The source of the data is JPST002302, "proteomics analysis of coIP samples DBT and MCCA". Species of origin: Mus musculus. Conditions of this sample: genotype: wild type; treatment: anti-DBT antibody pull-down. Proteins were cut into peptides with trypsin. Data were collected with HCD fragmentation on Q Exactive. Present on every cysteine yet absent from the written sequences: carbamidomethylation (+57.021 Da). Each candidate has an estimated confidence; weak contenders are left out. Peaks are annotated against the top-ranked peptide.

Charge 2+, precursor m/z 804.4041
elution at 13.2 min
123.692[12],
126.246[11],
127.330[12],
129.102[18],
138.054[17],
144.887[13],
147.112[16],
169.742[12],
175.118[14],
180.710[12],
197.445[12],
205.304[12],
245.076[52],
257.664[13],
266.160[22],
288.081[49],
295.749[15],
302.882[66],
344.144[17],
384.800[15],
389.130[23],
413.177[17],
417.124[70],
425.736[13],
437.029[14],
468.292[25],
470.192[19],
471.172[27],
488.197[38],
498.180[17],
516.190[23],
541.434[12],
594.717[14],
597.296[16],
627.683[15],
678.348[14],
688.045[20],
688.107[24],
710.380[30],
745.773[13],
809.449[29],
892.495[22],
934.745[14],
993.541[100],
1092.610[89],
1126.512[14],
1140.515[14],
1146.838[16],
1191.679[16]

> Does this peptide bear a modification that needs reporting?
Nope.

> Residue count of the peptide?
The peptide is 15 residues long.

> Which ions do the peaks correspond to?
147.112	y1 +K
468.292	y4 +AIH
892.495	y8
993.541	y9 +T
1092.610	y10 +V
1191.679	y11 +V
288.081	b3 +GDD
417.124	b4 +E
516.190	b5 +V
1140.515	b11
129.102	y1-18
266.160	y2-18
498.180	b5-18
389.130	a4
488.197	a5
344.144	internal DEV
413.177	internal TSSH

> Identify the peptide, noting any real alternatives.
GDDEVVTSSHLAIHK
Confidence: 99%
Competing matches: none